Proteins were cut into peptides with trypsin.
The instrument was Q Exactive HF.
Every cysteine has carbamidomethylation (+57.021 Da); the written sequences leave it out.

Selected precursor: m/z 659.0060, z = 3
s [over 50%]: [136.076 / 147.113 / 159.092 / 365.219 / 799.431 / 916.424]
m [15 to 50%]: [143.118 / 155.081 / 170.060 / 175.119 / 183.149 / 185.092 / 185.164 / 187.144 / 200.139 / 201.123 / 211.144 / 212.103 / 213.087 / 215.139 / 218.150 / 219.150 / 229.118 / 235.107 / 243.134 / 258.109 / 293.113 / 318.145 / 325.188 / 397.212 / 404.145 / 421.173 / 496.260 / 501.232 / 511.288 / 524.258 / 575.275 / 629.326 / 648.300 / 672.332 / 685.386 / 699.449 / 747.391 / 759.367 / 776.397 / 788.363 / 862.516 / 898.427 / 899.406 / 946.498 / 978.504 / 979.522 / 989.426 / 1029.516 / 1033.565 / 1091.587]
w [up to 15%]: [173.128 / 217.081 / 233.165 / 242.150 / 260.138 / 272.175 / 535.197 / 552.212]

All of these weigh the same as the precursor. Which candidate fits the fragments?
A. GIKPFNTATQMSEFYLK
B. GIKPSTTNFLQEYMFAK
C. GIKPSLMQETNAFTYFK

Candidate B.

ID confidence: secure
Fragment assignments: 136.076 = Imm-Y | 365.219 = y3 | 799.431 = b8 | 916.424 = y7 | 147.113 = y1 | 218.150 = y2 | 788.363 = y6 | 143.118 = a2 | 496.260 = y4 | 946.498 = b9 | 899.406 = y7-NH3 | 201.123 = y2-NH3 | 421.173 = int(QEY) | 258.109 = int(QE) | 501.232 = int(PSTTN) | 200.139 = y2-H2O | 185.092 = int(PS) | 685.386 = b7 | 1029.516 = y8 | 293.113 = int(EY) | 648.300 = int(PSTTNF) | 242.150 = b5²⁺ | 552.212 = int(QEYM)